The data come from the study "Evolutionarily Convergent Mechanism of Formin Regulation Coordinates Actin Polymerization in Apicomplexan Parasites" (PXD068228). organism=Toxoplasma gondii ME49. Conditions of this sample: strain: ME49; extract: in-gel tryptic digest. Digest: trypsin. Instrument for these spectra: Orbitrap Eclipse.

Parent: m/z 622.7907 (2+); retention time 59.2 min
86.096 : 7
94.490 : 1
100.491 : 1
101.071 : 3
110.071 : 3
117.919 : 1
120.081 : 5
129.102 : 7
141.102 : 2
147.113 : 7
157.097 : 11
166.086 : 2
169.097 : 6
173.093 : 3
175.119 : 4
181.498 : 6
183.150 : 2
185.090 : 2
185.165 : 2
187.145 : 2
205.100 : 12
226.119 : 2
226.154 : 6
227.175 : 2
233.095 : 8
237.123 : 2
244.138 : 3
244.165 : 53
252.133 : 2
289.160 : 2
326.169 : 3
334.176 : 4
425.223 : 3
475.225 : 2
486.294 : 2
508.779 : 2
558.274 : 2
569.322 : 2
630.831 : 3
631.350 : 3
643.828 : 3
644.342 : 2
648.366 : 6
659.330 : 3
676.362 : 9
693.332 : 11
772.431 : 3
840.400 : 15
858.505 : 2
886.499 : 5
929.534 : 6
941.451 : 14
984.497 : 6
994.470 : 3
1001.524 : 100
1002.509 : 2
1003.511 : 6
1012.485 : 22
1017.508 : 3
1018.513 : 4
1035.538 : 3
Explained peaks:
y1 +R	175.119
y2 +N	289.160
y4 +GE	475.225
y6 +AF	693.332
y7 +F	840.400
y8 +T	941.451
y9 +A	1012.485
b2 +TM	233.095
y9-H2O	994.470
a2	205.100
F immonium	120.081
First choice: TMATFAFGENR [almost certain, 99%]
Molecular formula: C54H81N15O17S | Monoisotopic mass: 1243.5656 Da | Intensity explained: 23% | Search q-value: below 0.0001 | Protein: Microneme protein 21 (TGRH88_042550, A0A7J6K0L7) | Species: Toxoplasma gondii | Observed mass: 1243.567 Da | Order not fixed by the main ion series: T1-M2, A6-F7, G8-E9